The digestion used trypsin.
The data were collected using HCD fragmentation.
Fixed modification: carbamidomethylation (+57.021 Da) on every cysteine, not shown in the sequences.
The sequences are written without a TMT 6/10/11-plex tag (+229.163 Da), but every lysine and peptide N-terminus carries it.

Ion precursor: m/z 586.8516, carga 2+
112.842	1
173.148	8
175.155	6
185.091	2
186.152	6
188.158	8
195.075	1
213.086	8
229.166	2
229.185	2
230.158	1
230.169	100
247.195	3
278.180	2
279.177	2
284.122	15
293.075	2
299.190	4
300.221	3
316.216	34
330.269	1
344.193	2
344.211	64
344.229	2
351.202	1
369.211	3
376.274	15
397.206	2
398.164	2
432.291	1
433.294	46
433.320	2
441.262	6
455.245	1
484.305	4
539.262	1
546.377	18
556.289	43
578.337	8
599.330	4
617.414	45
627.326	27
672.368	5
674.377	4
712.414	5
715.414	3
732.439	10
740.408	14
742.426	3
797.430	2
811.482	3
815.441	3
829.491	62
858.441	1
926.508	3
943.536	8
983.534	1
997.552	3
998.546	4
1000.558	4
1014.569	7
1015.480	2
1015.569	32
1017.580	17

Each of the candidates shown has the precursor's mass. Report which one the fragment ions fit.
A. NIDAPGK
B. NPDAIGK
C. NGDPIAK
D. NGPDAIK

Best fit: B

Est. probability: 0.99
Labelled peaks:
mz,ion
230.169,cleaved tag
344.211,b1
829.491,y6
433.294,y2
617.414,y4
556.289,b3
316.216,a1
627.326,b4
546.377,y3
376.274,y1
284.122,int. PDA
740.408,b5
732.439,y5
213.086,int. PD
578.337,precursor-NH3++
441.262,b2
712.414,a5
599.330,a4
811.482,y6-H2O
715.414,y5-NH3
185.091,int. PD-CO
397.206,int. PDAI
797.430,b6
539.262,b3-NH3